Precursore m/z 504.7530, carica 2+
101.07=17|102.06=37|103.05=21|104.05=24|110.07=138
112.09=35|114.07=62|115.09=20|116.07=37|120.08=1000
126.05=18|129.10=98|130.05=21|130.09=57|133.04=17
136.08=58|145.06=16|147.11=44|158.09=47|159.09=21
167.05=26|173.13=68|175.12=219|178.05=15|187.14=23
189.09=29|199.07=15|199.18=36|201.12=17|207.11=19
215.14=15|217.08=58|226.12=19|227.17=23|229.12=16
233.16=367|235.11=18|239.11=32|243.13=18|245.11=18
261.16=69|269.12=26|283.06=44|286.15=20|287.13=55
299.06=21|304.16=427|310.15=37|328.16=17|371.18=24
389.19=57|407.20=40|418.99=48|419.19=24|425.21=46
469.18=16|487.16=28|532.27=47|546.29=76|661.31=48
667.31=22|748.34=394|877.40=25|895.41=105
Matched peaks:
102.06: imm. E
112.09: imm. R-NH3
120.08: imm. F
158.09: y1-NH3
175.12: y1
189.09: int SE-CO
199.07: int SE-H2O
201.12: int LD-CO
207.11: int FS-CO
215.14: int EL-CO
217.08: int SE
229.12: int LD
233.16: a2
235.11: int FS
243.13: int EL
261.16: b2
286.15: y2-H2O
287.13: y2-NH3
304.16: y2
419.19: y3
532.27: y4
661.31: y5
748.34: y6
877.40: y7-H2O
895.41: y7
Candidate: LFSELDER (almost certain, 99%)
Formula: C44H69N11O16
Precursor error: -0.9 ppm
Matched intensity: 69%
Bond coverage: 7 of 7
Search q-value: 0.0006
From protein: Serine protease inhibitor A3K (Serpina3k, P05545)
Protein positions: 191-198
Peptide ends: one end was not made by the enzyme

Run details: Source species: Rattus norvegicus. Experimental condition: method: nanoLC-MS/MS, data-dependent acquisition, label-free. Proteins were cut into peptides with trypsin.